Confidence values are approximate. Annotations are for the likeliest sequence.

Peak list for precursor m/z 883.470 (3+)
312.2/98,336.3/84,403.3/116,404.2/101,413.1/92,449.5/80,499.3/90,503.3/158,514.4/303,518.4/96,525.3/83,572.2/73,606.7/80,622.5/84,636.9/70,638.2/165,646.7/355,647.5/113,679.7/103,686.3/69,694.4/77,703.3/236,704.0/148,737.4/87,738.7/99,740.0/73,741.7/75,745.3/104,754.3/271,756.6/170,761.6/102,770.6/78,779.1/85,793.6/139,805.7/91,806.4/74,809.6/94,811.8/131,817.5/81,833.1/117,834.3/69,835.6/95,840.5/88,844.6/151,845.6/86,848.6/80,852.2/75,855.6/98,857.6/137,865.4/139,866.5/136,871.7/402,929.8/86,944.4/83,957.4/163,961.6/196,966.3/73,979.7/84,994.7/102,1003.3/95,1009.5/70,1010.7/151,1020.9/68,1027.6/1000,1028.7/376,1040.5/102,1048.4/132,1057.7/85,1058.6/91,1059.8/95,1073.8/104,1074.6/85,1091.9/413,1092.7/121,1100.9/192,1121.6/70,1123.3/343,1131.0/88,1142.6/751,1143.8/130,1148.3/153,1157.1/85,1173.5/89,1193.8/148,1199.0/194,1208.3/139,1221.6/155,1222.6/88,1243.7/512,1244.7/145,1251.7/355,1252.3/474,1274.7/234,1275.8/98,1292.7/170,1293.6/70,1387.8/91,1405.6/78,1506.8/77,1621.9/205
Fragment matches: 336.3 -> b3 | 503.3 -> y5 | 514.4 -> y10²⁺ | 518.4 -> b5-H2O | 572.2 -> y11²⁺ | 622.5 -> y12²⁺ | 646.7 -> b12²⁺ | 686.3 -> y7-NH3 | 694.4 -> b13-H2O²⁺ | 703.3 -> y7 or b13²⁺ | 737.4 -> b7 | 754.3 -> b14²⁺ | 779.1 -> y15²⁺ | 811.8 -> b15²⁺ | 817.5 -> y8 | 835.6 -> y16²⁺ | 848.6 -> b8-H2O | 979.7 -> b9 | 1009.5 -> y10-H2O | 1010.7 -> y10-NH3 | 1027.6 -> y10 | 1028.7 -> y10 13C | 1073.8 -> b20²⁺ | 1100.9 -> y21²⁺ | 1123.3 -> b21²⁺ | 1142.6 -> y11 | 1157.1 -> y22²⁺ | 1221.6 -> b11 | 1222.6 -> b11 13C | 1243.7 -> y12 | 1244.7 -> y12 13C | 1251.7 -> b24²⁺ | 1292.7 -> b12 | 1293.6 -> b12 13C | 1405.6 -> b13 | 1506.8 -> b14 | 1621.9 -> b15
Interpretation: SFTISSNEILEALTDPLNSIVSAVK
Probability correct: 0.99
Mods: none | Formula: C117H194N28O41 | Intensity explained: 49% | Bond coverage: 14 of 24 | Precursor neutral mass: 2647.388 Da | Residues the ladder does not order: S1-T3, S5-N7, E8-I9, P16-L17, N18-I20, S22-V24

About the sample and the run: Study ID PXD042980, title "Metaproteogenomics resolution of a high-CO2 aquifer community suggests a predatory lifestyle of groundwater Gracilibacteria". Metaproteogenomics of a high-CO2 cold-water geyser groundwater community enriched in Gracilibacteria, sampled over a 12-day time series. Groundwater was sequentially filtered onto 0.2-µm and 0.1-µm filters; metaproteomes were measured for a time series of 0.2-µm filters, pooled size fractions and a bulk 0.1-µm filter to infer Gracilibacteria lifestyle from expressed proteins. Sample conditions: organism: groundwater microbial community; material: filtered groundwater biomass; setting: high-CO2 cold-water geyser groundwater; extract: SDS protein extract, in-gel tryptic digest. Protease: trypsin. Acquisition details: instrument LTQ Orbitrap Elite, fragmentation CID. Low-resolution MS/MS; allow 0.5 m/z on fragment masses.